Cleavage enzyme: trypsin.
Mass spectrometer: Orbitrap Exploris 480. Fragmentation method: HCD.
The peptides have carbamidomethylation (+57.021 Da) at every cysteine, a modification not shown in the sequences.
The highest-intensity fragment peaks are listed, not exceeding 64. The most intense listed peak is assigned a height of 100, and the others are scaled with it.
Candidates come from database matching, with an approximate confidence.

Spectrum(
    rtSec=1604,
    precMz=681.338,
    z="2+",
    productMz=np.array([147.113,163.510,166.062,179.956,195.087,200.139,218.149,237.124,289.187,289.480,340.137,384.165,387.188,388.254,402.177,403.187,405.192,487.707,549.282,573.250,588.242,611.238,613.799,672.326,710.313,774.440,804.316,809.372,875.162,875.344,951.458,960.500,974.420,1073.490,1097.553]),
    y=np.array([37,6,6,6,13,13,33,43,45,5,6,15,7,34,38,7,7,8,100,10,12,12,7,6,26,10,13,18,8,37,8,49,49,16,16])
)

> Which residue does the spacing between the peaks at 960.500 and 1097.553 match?
Measured gap 137.053 versus residue mass 137.059: a match to histidine (H).

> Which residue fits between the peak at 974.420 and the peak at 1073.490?
With a residue mass of 99.068, valine (V) matches the gap of 99.070.

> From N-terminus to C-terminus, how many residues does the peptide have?
The peptide is 13 residues long.

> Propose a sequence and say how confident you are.
TYHGETDAVVAAK [0.99]

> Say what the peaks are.
147.11: y1
195.09: internal HG
200.14: y2-H2O
218.15: y2
237.12: a2
289.19: y3
384.17: b3-H2O
387.19: internal TDAV
388.25: y4
402.18: b3
487.71: b9++
549.28: y11++
588.24: b5
672.33: precursor-H2O++
774.44: y8
804.32: b7
875.34: b8
960.50: y10
974.42: b9
1073.49: b10
1097.55: y11

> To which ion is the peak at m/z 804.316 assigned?
m/z 804.316 represents b7, namely the first 7 residues (TYHGETD), charge 1+.

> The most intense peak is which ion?
Ion y11++ is the peak at m/z 549.282: the last 11 residues (HGETDAVVAAK), charge 2+.

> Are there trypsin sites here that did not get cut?
It has none.